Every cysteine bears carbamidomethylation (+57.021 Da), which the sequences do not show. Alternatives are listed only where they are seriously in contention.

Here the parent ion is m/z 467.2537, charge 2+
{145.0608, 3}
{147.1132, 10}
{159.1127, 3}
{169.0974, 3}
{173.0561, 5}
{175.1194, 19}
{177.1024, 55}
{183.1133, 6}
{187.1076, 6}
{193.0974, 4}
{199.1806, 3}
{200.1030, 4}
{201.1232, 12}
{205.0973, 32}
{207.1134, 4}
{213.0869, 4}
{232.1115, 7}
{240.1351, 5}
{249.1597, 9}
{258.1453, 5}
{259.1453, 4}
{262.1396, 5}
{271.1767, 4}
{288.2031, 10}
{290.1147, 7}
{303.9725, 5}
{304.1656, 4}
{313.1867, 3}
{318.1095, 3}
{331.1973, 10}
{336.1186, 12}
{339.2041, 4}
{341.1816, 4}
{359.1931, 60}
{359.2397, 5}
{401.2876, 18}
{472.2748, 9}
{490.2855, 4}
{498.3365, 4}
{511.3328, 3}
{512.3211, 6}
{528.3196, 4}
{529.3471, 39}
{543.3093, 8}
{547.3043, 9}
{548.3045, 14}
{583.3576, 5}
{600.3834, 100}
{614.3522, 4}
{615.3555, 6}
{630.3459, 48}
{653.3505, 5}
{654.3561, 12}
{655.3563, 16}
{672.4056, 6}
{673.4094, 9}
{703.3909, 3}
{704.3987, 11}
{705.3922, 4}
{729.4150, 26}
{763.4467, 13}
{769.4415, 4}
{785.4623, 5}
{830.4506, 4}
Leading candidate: GFVSALPDK (prob. 0.99)
Calculated mass: 932.4967 Da; Precursor mass error: -4.2 ppm; Backbone bonds with an ion: 7 of 8; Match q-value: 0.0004; Neutral mass: 932.493 Da; Stretches of unproven order: G1-F2
Ions assigned:
- 147.1132: y(1)
- 177.1024: a(2)
- 205.0973: b(2)
- 240.1351: int. VSA-H2O
- 258.1453: int. VSA
- 262.1396: y(2)
- 304.1656: b(3)
- 341.1816: y(3)-H2O
- 359.1931: y(3)
- 472.2748: y(4)
- 543.3093: y(5)
- 630.3459: y(6)
- 654.3561: b(7)-H2O
- 729.4150: y(7)
Likely also present: DGYAQILR [z=2] - b(2) 173.0561, y(1) 175.1194, y(2) 288.2031, b(3) 336.1186, y(3) 401.2876, y(4) 529.3471, y(5) 600.3834, y(6) 763.4467

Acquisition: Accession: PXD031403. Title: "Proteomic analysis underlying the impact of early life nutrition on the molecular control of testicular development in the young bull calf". The sample comes from Bos taurus. Sample details: material: testes parenchyma. The peptides come from proteins digested with trypsin. Recorded with HCD fragmentation (instrument: Q Exactive).